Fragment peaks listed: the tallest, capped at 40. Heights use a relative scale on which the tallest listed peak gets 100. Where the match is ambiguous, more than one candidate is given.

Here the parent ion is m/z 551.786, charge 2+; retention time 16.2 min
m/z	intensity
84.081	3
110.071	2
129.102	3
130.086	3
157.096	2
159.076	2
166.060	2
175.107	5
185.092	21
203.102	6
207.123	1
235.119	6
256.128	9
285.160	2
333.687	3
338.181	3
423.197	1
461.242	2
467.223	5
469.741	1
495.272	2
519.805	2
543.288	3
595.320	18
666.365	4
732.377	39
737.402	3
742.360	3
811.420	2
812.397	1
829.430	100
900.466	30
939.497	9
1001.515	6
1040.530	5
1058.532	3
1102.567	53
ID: TTAPHKERY 0.99
Mods: none
Chemical formula: C48H75N15O15
Intensity explained: 85%
Bonds covered: 7 of 8
Protein match: Alpha-adducin (ADD1, P35611)
Residues: 16-24
Residues the ladder does not order: R8-Y9
Labelled peaks:
84.081	3	imm(K-NH3)
110.071	2	imm(H)
129.102	3	?
130.086	3	?
157.096	2	?
159.076	2	?
166.060	2	?
175.107	5	a2
185.092	21	b2-H2O
203.102	6	b2
207.123	1	internal-PH-CO
235.119	6	internal-PH
256.128	9	b3-H2O
285.160	2	?
333.687	3	?
338.181	3	y2
423.197	1	?
461.242	2	?
467.223	5	y3
469.741	1	?
495.272	2	?
519.805	2	?
543.288	3	?
595.320	18	y4
666.365	4	?
732.377	39	y5
737.402	3	?
742.360	3	?
811.420	2	y6-H2O
812.397	1	y6-NH3
829.430	100	y6
900.466	30	y7
939.497	9	?
1001.515	6	y8
1040.530	5	?
1058.532	3	?
1102.567	53	precursor

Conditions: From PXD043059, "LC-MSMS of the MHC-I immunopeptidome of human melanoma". Material from Homo sapiens was analysed. Experimental condition: extract: MHC class I immunoprecipitated peptides. The analysis was done without digesting the sample with a protease. The instrument was orbitrap.